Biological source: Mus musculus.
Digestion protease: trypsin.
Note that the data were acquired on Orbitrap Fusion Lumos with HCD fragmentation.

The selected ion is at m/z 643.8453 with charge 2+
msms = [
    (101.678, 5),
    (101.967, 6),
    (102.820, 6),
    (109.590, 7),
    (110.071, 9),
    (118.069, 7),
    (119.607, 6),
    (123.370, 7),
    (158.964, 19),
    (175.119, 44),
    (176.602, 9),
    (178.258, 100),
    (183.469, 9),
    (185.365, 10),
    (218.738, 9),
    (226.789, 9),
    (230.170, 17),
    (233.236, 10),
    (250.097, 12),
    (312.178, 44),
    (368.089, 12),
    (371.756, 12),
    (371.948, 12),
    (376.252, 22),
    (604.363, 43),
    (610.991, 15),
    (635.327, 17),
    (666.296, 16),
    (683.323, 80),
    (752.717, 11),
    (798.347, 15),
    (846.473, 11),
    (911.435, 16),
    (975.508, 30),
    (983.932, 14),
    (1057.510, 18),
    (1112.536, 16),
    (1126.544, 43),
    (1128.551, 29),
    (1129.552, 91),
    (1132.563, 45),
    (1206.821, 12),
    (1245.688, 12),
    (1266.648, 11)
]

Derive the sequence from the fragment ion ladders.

Converting the precursor at m/z 643.8453 (2+) to neutral mass gives 1285.676 Da.

Start at 19.018 (water plus a proton) and follow the y series from the C-terminus:
y1 175.119: +156.101 = R
y2 312.178: +137.059 = H
y 683.323: +371.145 = an unread stretch
y 798.347: +115.024 = D
y 911.435: +113.088 = L/I
Difference between MH+ and the last y ion: 375.25 = A with the terminal +304.21

Take a proton (1.007) as the start and read the b series from the N-terminus:
b1 376.252: +375.245 = A with the terminal +304.21
b3 604.363: +228.111 = a mass that would fit D + L/I, or E + V, or M + P
b5 846.473: +242.110 = a mass that would fit E + L/I, or N + Q
b6 975.508: +129.035 = E
From: last b ion; to: whole peptide (MH+ - H2O); difference: 293.16 = a mass that would fit H + R

That gives (+304.21)-ALD{242.110}EHR; these steps do not settle the rest. Leu and Ile weigh the same, so both are written L.

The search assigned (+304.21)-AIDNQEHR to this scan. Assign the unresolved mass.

242.110 = NQ (calculated 242.102)
Total: 1285.670 Da calculated, 1285.676 Da from the precursor.

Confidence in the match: 99%
Assigned peaks:
m/z 110.071: imm(H)
m/z 175.119: y1
m/z 312.178: y2
m/z 376.252: b1
m/z 604.363: b3
m/z 635.327: parent-NH3^2
m/z 666.296: y5-NH3
m/z 683.323: y5
m/z 798.347: y6
m/z 846.473: b5
m/z 911.435: y7
m/z 975.508: b6